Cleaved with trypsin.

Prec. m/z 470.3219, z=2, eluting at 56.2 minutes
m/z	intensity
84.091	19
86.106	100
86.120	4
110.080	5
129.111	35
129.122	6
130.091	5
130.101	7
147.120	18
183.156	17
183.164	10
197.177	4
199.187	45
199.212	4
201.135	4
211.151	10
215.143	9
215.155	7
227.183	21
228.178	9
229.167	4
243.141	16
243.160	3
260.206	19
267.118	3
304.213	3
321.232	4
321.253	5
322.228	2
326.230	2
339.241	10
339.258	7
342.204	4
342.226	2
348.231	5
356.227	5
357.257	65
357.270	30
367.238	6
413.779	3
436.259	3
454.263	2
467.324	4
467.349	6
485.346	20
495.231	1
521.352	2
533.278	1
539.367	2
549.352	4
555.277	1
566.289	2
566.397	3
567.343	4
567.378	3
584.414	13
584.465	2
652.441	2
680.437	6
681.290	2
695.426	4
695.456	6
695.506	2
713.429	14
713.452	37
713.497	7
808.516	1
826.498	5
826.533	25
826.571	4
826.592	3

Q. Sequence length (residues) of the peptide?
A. A total of 8 residues.

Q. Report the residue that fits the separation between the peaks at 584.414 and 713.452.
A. Delta = 129.038; match: glutamate (E) (residue mass 129.043).

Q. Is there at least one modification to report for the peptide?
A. No reportable modification.

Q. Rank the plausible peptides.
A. {"ILEVKPLK": "near certain"}

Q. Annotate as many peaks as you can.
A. y1-NH3 at 130.091; a2 at 199.187; b2 at 227.183; y2 at 260.206; y3-H2O at 339.241; int(LEV) at 342.204; y6-H2O(2+) at 348.231; b3 at 356.227; y3 at 357.257; y7(2+) at 413.779; int(EVKP) at 454.263; y4 at 485.346; y5-NH3 at 567.378; y5 at 584.414; a6 at 652.441; b6 at 680.437; y6-H2O at 695.456; y6 at 713.452; y7-H2O at 808.516; y7 at 826.533

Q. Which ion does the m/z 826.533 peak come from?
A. m/z 826.533 is y7: the last 7 residues (LEVKPLK), charge 1+.